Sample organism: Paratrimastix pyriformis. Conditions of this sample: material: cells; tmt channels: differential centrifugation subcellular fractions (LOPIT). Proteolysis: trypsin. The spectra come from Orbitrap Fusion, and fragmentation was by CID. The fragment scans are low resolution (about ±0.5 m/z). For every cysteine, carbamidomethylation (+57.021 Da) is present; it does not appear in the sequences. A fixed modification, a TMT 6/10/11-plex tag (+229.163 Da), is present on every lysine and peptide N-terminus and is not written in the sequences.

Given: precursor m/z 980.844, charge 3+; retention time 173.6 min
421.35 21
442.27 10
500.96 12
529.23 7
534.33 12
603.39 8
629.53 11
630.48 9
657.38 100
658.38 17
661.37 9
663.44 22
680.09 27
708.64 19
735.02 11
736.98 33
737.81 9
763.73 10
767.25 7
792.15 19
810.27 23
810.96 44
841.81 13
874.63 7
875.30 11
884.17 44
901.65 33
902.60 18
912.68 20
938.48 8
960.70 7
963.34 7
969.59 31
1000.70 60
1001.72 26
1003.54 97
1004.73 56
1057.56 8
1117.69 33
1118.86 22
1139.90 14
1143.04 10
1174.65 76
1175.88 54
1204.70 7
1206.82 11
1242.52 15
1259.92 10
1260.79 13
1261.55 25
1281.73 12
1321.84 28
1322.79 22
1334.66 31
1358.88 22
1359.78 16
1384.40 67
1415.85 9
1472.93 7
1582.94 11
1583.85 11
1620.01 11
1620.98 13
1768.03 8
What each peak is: y(3) at 421.35; b(8)(2+) at 500.96; y(4) at 534.33; a(5) at 629.53; b(5) at 657.38; b(5)+i at 658.38; y(11)(2+) at 661.37; y(5) at 663.44; b(12)(2+) at 680.09; b(13)(2+) at 708.64; y(12)(2+) at 735.02; b(14)(2+) at 736.98; y(13)(2+) at 763.73; y(14)(2+) at 792.15; y(15)(2+) at 841.81; b(16)-H2O(2+) at 875.30; b(16)(2+) at 884.17; b(7) at 901.65; b(7)+i at 902.60; b(17)(2+) at 912.68; b(18)-H2O(2+) at 960.70; b(18)(2+) at 969.59; b(8) at 1000.70; b(8)+i at 1001.72; y(8) at 1003.54; y(8)+i at 1004.73; b(9) at 1057.56; y(9) at 1117.69; y(9)+i at 1118.86; b(21)(2+) at 1139.90; y(21)(2+) at 1143.04; y(10) at 1174.65; b(11) at 1259.92; b(23)(2+) at 1260.79; y(11) at 1321.84; y(11)+i at 1322.79; b(24)(2+) at 1334.66; b(12) at 1358.88; b(12)+i at 1359.78; b(13) at 1415.85; b(14) at 1472.93; y(14) at 1582.94; y(14)+i at 1583.85; b(15) at 1620.01; b(15)+i at 1620.98
Suggested sequence: GISGLPFVGSDVGGFFGNPNEELFVR (99%)
PTMs: only the fixed ones
Molecular formula: C133[13C]4H203N32[15N]O39
Matched intensity: 76%
Termini: one end was not made by the enzyme
Stretches of unproven order: G1-L5, P6-F7, S10-D11, P19-E21, V25-R26